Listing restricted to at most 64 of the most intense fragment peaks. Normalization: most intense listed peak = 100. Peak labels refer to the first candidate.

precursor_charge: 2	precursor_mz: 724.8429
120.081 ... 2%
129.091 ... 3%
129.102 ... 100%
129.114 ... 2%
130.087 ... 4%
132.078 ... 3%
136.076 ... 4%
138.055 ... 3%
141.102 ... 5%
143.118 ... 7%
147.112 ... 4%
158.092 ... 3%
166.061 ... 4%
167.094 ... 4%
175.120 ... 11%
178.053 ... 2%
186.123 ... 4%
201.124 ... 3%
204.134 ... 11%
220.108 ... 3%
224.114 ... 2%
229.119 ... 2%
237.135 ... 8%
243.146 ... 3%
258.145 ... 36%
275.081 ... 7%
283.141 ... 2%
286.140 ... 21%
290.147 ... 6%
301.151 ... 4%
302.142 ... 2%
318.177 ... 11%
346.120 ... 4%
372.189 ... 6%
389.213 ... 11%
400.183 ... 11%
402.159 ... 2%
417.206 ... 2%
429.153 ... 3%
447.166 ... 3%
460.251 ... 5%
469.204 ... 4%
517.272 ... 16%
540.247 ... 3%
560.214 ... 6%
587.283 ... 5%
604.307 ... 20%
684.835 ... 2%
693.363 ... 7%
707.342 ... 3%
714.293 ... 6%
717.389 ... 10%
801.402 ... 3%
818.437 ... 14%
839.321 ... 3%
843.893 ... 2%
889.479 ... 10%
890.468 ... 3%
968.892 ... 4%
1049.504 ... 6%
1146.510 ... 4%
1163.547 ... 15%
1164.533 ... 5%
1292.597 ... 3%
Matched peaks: 129.10 a1+, 130.09 y1-NH3+, 147.11 y1+, 186.12 y2-H2O+, 201.12 int(LS), 204.13 y2+, 258.15 a2+, 275.08 int(NC(cam)), 286.14 b2+, 301.15 y3-NH3+, 318.18 y3+, 346.12 int(NC(cam)A), 372.19 a3+, 389.21 y4+, 400.18 b3+, 447.17 int(NC(cam)AT), 460.25 y5+, 517.27 y6+, 560.21 b4+, 587.28 y7-NH3+, 604.31 y7+, 714.29 b6-H2O+, 717.39 y8+, 818.44 y9+, 889.48 y10+, 1049.50 y11+, 1146.51 y12-NH3+, 1163.55 y12+, 1292.60 y13+
Plausible peptides:
1. (cam)-VENC(cam)ATLSGAANGK (prob. 65%)
2. VE(cam)NC(cam)ATLSGAANGK (prob. 20%)
Precursor neutral mass: 1447.671 Da

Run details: Protein cleavage by trypsin. MS/MS on Q Exactive HF, fragmentation by HCD.